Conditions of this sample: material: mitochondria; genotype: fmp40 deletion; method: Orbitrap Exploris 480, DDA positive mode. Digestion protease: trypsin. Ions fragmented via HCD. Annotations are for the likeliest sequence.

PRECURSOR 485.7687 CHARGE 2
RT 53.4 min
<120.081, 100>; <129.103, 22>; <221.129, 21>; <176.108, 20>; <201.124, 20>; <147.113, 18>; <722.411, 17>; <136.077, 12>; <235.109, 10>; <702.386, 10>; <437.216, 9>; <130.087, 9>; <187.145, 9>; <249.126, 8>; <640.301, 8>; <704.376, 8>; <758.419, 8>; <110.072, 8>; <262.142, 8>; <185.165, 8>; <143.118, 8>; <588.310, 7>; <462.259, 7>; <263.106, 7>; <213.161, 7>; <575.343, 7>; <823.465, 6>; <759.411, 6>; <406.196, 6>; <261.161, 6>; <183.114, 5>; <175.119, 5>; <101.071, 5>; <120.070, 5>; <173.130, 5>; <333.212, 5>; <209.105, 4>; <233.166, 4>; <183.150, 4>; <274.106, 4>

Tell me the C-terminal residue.
Lysine [K].

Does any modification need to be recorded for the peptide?
Negative.

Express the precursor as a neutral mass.
With 1.00728 as the proton mass, (m/z − 1.00728) × 2 = 969.523 Da.

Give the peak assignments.
immonium F 120.081
y1-H2O 129.103
y1-NH3 130.087
y1 147.113
a2 221.129
int. FL-CO 233.166
b2 249.126
int. FL 261.161
y3 333.212
y4 462.259
y5 575.343
y6 722.411
y7 823.465

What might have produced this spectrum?
1) FTFLESVK (99%)

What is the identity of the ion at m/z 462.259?
m/z 462.259 corresponds to y4, i.e. the last 4 residues (ESVK), charge 1+.

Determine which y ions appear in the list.
y1, y3, y4, y5, y6 and y7.

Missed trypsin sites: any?
Missed cleavages: none.